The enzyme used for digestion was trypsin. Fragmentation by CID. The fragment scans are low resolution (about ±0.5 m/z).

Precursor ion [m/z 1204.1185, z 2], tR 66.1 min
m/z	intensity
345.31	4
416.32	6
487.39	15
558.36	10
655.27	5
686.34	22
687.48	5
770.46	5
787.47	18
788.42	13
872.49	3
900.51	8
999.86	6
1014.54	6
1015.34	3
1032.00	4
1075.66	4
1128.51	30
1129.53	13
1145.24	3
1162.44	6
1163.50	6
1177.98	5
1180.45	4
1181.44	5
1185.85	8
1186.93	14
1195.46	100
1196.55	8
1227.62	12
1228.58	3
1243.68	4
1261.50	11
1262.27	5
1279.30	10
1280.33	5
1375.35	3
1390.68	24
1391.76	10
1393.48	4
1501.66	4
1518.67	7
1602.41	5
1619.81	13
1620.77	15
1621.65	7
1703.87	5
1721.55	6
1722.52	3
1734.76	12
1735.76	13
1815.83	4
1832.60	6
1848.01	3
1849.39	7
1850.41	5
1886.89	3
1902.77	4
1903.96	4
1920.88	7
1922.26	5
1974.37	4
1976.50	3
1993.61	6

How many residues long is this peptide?
Its length is 24 residues.

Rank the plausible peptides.
VGTSNTIDTQYVNNLTGAAAAGLR - firm, 99%

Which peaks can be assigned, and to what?
- 416.32: y4
- 487.39: y5
- 558.36: y6
- 686.34: y8
- 787.47: y9
- 900.51: y10
- 1014.54: y11
- 1128.51: y12
- 1227.62: y13
- 1390.68: y14
- 1518.67: y15
- 1619.81: y16
- 1734.76: y17
- 1848.01: y18
- 1032.00: y20²⁺
- 1075.66: y21²⁺
- 1180.45: b11
- 1393.48: b13
- 1620.77: b15
- 1920.88: b19
- 1501.66: y15-NH3
- 655.27: b7-H2O
- 872.49: b9-NH3
- 1162.44: b11-H2O
- 1261.50: b12-H2O
- 1703.87: b16-H2O
- 1902.77: b19-H2O
- 1195.46: p-H2O²⁺
- 687.48: y8 isotope
- 1015.34: y11 isotope
- 1129.53: y12 isotope
- 1228.58: y13 isotope
- 1391.76: y14 isotope
- 1621.65: b15 isotope
- 1735.76: y17 isotope

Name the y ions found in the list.
y4, y5, y6, y8, y9, y10, y11, y12, y13, y14, y15, y16, y17, y18, y20 and y21.

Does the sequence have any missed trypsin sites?
Zero.